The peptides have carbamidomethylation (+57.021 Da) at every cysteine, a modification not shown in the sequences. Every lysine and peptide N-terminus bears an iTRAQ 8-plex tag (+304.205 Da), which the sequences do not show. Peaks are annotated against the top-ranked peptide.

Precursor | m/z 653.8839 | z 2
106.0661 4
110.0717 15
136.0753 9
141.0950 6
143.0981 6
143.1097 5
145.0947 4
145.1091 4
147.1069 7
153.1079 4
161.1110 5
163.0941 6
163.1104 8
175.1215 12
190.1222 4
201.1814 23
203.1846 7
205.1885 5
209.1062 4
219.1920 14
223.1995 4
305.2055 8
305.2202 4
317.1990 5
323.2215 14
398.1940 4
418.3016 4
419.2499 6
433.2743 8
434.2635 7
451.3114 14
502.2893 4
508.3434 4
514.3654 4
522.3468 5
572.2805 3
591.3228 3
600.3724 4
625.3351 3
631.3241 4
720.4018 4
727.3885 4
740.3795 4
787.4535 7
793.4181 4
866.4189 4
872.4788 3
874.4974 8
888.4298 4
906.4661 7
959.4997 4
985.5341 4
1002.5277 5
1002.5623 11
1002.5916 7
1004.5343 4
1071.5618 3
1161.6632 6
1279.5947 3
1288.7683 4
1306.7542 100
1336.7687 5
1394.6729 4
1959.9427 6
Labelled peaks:
y1 +R: 175.1215
y4 +III: 514.3654
y7 +GSE: 787.4535
y8 +S: 874.4974
b1 +Q: 433.2743
b6: 906.4661
b2-18: 502.2893
b7-17: 1002.5277
precursor: 1306.7542
First choice: QSGSEIIIR
Confidence: 90%
Theoretical neutral mass: 1305.7559 Da; Mass error: -2.0 ppm; Intensity explained: 32%; Bonds covered: 5 of 8; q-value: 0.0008; Protein's organism: Arachis hypogaea

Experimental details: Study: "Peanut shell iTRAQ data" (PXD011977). The sample was taken from Arachis hypogaea. Conditions of this sample: run type: fraction series; material: shell; extract: high-pH reversed-phase peptide fraction; itraq channels: mixed treatment conditions. The enzyme used for digestion was trypsin. Tandem mass spectra were obtained on TripleTOF 5600.